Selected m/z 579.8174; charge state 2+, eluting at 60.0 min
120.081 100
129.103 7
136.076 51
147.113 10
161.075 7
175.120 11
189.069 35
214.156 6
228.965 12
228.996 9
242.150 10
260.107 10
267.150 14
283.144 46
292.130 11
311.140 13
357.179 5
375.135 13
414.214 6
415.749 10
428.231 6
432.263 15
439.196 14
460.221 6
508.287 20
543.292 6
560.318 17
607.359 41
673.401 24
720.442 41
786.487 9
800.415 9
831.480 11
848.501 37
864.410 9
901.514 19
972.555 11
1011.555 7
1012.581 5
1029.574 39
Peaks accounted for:
120.081,Imm-F
136.076,Imm-Y
175.120,y1
214.156,int(QI-28)
242.150,int(QI)
283.144,a2
292.130,int(YQ)
311.140,b2
415.749,y7-18(2+)
439.196,b3
508.287,y4
607.359,y5
720.442,y6
831.480,y7-17
848.501,y7
1011.555,y8
Rank 1: FYQIVSVFR
Certainty: 99%
Chemical formula: C57H83N13O13 | Calculated mass: 1157.6233 Da | Error: -2.7 ppm | Bond coverage: 6 of 8 | Observed mass: 1157.620 Da | Residues whose order the peaks leave open: S6-F8

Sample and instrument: Experimental condition: organism: Metallosphaera javensis; material: whole cells; treatment: none (host monoculture). Peptides were generated by digestion with trypsin. The measurements used Orbitrap Exploris 480 as the mass spectrometer and HCD for fragmentation.